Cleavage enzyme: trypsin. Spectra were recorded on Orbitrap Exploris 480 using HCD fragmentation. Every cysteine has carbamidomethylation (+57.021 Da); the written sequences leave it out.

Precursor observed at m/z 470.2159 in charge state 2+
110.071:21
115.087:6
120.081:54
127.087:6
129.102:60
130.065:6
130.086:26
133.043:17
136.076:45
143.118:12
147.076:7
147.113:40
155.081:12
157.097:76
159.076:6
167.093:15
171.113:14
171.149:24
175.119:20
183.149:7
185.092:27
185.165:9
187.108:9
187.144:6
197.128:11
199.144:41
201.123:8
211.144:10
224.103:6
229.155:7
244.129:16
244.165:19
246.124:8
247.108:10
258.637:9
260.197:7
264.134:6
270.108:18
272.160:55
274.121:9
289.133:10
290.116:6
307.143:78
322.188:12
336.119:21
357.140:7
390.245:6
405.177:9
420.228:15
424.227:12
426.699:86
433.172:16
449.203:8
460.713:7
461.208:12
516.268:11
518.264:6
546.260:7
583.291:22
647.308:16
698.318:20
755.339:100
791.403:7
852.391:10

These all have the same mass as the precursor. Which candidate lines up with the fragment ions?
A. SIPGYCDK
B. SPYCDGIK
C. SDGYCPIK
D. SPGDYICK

Best fit: D

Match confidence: firm
Annotation: 755.339 y(6), 426.699 y(7)++, 307.143 y(2), 157.097 a(2), 129.102 y(1)-H2O, 136.076 immonium Y, 147.113 y(1), 185.092 b(2), 130.086 y(1)-NH3, 583.291 y(4), 336.119 internal GDY, 698.318 y(5), 270.108 internal PGD, 133.043 immonium C(cam), 433.172 internal PGDY, 420.228 y(3), 461.208 parent-H2O++, 155.081 internal PG, 852.391 y(7), 289.133 y(2)-H2O, 274.121 internal IC, 449.203 internal GDYI, 546.260 internal PGDYI, 357.140 b(4), 290.116 y(2)-NH3, 127.087 internal PG-CO, 224.103 b(3)-H2O